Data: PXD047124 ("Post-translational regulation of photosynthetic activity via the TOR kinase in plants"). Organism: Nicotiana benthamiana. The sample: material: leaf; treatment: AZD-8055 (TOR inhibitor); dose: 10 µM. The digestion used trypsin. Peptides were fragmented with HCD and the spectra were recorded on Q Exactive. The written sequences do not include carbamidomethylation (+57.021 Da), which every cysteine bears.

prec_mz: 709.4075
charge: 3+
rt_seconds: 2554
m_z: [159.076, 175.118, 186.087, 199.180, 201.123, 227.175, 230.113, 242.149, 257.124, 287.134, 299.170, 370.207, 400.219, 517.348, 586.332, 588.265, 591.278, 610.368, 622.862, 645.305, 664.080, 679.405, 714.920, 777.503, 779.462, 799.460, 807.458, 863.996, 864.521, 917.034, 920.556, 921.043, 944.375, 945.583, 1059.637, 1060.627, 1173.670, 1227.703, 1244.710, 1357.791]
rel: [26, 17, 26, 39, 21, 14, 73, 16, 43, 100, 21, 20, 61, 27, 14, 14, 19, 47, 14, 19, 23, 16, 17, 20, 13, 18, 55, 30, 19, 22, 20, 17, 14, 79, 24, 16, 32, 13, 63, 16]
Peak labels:
| m/z | ion |
|---|---|
| 517.348 | y4 |
| 777.503 | y6 |
| 945.583 | y8 |
| 1059.637 | y9 |
| 1173.670 | y10 |
| 1244.710 | y11 |
| 622.862 | y11^2 |
| 1357.791 | y12 |
| 679.405 | y12^2 |
| 714.920 | y13^2 |
| 807.458 | y15^2 |
| 863.996 | y16^2 |
| 920.556 | y17^2 |
| 159.076 | b2 |
| 287.134 | b3 |
| 400.219 | b4 |
| 1227.703 | y11-NH3 |
| 186.087 | int GQ |
| 199.180 | int LI-CO |
| 227.175 | int LI |
| 242.149 | int QL |
| 257.124 | int GQA |
| 299.170 | int IGQ |
| 370.207 | int IGQA |
Matches:
* SAQLIGQAIANNPAFITLRK | near certain
PTMs: none; Formula: C95H160N28O27; Explained intensity: 68%; Cleavages seen: 12 of 19; Precursor neutral mass: 2125.201 Da; Residues the ladder does not order: S1-A2, G6-Q7, P13-A14, F15-I16, T17-K20